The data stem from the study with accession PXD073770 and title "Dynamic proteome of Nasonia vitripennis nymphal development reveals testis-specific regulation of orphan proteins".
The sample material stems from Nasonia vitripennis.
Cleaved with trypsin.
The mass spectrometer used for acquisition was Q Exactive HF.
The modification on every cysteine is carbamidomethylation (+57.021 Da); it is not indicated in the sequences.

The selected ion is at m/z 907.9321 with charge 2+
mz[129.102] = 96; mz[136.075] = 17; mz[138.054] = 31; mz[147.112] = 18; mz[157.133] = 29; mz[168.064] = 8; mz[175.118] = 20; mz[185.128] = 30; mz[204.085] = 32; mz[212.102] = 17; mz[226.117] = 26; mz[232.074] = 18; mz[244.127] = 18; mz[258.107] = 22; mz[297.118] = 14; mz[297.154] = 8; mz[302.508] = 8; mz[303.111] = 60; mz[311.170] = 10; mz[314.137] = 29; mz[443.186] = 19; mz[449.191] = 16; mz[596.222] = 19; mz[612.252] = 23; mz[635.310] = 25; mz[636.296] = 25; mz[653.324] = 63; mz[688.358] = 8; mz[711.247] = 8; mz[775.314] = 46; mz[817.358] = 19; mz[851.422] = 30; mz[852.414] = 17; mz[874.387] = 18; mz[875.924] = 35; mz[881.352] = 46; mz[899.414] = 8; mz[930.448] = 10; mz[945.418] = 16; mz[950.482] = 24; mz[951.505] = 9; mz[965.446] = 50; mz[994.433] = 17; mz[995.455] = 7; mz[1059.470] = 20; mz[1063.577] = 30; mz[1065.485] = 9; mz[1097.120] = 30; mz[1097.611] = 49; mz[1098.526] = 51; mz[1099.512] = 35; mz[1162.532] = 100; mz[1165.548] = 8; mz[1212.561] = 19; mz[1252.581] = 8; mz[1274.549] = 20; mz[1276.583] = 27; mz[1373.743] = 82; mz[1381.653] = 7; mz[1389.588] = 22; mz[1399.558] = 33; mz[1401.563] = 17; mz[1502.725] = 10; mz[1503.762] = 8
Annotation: y10 at 1162.532, b6 at 653.324, y10-CH4SO at 1098.526, y7 at 881.352, precursor-CH4SO++ at 875.924, y11 at 1276.583, b6-H2O at 635.310, b6-NH3 at 636.296, y1 at 175.118, y7-CH4SO at 817.358, y4 at 596.222, y8 at 994.433, y15++ at 852.414, y8-CH4SO at 930.448, y9 at 1065.485, y5 at 711.247, precursor-NH3++ at 899.414
Shortlist:
  (-17.03)-QLADKNPALGIDCM(+15.99)NR | 0.99
PTMs: cyclisation to pyroglutamate on the N-terminus and oxidation on M14
Formula: C74H123N23O26S2
Theoretical neutral mass: 1813.8451 Da
Cleavages seen: 9 of 15
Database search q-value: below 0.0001
Protein: T-complex protein 1 subunit epsilon (100115898, A0A7M7G6V9)
Protein positions: 482-497
Likely also present: AIELDSQNAVYYCNR (2+, m/z 908.42): b2 at 185.128, y3 at 449.191, y4 at 612.252, y5 at 775.314, y6 at 874.387, y7 at 945.418, y8 at 1059.470, y10 at 1274.549, y11 at 1389.588